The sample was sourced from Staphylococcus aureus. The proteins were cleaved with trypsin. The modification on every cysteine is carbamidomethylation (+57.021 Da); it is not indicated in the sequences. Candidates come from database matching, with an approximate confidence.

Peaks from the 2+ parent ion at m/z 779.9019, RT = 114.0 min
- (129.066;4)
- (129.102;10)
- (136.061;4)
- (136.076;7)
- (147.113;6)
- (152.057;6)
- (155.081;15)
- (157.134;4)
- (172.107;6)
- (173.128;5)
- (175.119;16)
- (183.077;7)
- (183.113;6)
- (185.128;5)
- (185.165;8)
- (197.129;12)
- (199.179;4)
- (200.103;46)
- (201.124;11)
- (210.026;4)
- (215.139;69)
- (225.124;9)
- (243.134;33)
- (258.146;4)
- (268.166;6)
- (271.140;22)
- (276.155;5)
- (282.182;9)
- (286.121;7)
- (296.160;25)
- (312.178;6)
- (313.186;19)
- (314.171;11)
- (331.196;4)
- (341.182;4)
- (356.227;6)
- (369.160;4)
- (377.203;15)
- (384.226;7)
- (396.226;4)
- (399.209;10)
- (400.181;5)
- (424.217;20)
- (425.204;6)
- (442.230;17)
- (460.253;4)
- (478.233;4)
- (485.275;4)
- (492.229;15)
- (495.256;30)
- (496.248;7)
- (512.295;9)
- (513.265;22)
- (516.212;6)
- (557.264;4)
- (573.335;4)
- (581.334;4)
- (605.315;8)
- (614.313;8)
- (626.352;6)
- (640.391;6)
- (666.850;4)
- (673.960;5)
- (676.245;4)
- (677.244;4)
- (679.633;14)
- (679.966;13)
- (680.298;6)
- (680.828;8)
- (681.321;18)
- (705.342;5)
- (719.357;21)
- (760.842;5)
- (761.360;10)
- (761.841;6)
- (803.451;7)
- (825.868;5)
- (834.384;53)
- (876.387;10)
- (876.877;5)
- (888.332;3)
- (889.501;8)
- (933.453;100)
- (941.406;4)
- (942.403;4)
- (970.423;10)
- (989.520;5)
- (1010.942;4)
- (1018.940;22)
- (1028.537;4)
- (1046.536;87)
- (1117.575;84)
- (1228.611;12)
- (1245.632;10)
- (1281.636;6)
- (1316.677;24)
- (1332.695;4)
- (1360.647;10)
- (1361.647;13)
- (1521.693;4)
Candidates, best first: {"EIAQAIVDNLDTEK": "99%"}
PTMs: none | Formula: C66H111N17O26 | Precursor error: +0.4 ppm | Cleavages seen: 12 of 13 | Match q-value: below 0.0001 | Source protein: Arginine--tRNA ligase (argS, Q932F6) | Residues: 62-75 | Species: Staphylococcus aureus
Identified fragments: 129.102 -> y1-H2O, 147.113 -> y1, 157.134 -> IA-CO internal, 172.107 -> AQ-CO internal, 185.128 -> IA internal, 200.103 -> AQ internal, 215.139 -> a2, 225.124 -> b2-H2O, 243.134 -> b2, 258.146 -> y2-H2O, 271.140 -> AQA internal, 276.155 -> y2, 296.160 -> b3-H2O, 313.186 -> IAQ internal, 314.171 -> b3, 377.203 -> y3, 384.226 -> IAQA internal, 424.217 -> b4-H2O, 425.204 -> b4-NH3, 442.230 -> b4, 485.275 -> a5, 492.229 -> y4, 495.256 -> b5-H2O, 513.265 -> b5, 605.315 -> y5, 614.313 -> y11-H2O++, 626.352 -> b6, 719.357 -> y6, 834.384 -> y7, 933.453 -> y8, 1046.536 -> y9, 1117.575 -> y10, 1228.611 -> y11-NH3, 1245.632 -> y11, 1316.677 -> y12
Likely co-fragmented peptide: ISVPGMTECPNCGEYKLSHR (3+), giving 175.119 -> y1, 201.124 -> b2, 312.178 -> y2, 399.209 -> y3, 512.295 -> y4, 640.391 -> y5, 803.451 -> y6, 989.520 -> y8, 1360.647 -> y11